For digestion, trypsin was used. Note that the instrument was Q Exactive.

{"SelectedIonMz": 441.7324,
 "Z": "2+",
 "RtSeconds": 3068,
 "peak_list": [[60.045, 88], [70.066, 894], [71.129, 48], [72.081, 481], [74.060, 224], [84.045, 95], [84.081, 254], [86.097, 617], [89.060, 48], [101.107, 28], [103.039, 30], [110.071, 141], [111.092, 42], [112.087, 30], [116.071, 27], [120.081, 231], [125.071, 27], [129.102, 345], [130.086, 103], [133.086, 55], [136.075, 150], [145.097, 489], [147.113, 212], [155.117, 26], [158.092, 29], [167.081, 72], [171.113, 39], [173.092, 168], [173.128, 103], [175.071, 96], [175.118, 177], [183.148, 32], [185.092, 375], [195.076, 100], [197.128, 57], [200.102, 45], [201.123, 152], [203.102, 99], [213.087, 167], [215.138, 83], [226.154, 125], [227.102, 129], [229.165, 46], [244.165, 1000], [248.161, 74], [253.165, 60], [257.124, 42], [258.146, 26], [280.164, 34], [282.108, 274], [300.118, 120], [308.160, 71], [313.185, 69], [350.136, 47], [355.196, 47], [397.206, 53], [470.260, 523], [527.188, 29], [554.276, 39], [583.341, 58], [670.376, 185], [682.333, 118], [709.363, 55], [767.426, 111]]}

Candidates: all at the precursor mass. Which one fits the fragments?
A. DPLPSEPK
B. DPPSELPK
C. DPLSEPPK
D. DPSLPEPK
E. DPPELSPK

Answer: D (DPSLPEPK). Counting the matched b and y ions gives 5 for A, 5 for B, 6 for C, 8 for D and 5 for E.

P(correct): 99%
Fragment ions:
mz,ion
147.113,y1 +K
244.165,y2 +P
470.260,y4 +PE
583.341,y5 +L
670.376,y6 +S
767.426,y7 +P
213.087,b2 +DP
300.118,b3 +S
129.102,y1-H2O
130.086,y1-NH3
226.154,y2-H2O
355.196,y3-H2O
195.076,b2-H2O
282.108,b3-H2O
185.092,a2
173.128,int SL-CO
201.123,int SL
227.102,int PE
60.045,imm(S)
70.066,imm(P)
84.045,imm(E-H2O)
84.081,imm(K-NH3)
86.097,imm(L/I)
101.107,imm(K)